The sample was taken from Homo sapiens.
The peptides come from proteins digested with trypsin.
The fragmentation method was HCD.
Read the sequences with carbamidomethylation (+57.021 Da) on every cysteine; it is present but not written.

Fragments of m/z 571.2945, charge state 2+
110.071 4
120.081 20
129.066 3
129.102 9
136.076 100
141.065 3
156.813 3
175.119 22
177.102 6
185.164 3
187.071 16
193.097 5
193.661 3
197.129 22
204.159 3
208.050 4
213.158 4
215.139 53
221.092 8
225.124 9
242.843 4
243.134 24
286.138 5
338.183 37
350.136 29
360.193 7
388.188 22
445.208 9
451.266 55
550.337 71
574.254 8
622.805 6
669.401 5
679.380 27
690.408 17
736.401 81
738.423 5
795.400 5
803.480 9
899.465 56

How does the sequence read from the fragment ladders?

With m/z 571.2945 and charge 2+, the precursor has a neutral mass of 1140.574 Da.

Stepping through the y ions from the C-terminus, beginning from water plus a proton (19.018):
y1 175.119: +156.101 = R
y2 338.183: +163.064 = Y
y3 451.266: +113.083 = L/I
y4 550.337: +99.071 = V
y5 679.380: +129.043 = maybe E
y6 736.401: +57.021 = G
y7 899.465: +163.064 = Y
Gap from the last y ion to MH+: 242.12 = a gap consistent with E + L/I, or N + Q

That gives [242.12]YG[129.043]VLYR; these steps do not settle the rest. I and L are not distinguished.

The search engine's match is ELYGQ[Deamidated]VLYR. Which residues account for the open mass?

242.12 = EL (calculated 242.127)
129.043 = Q[Deamidated] (calculated 129.043)
The peptide's calculated mass is 1140.582 Da.

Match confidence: 90%
Marked peaks: 136.08: immonium Y | 175.12: y1 | 187.07: internal GQ[Deamidated] | 193.10: internal YG-CO | 215.14: a2 | 221.09: internal YG | 225.12: b2-H2O | 243.13: b2 | 338.18: y2 | 350.14: internal YGQ[Deamidated] | 360.19: y6-NH3²⁺ | 388.19: b3-H2O | 445.21: b4-H2O | 451.27: y3 | 550.34: y4 | 574.25: b5-H2O | 679.38: y5 | 736.40: y6 | 899.47: y7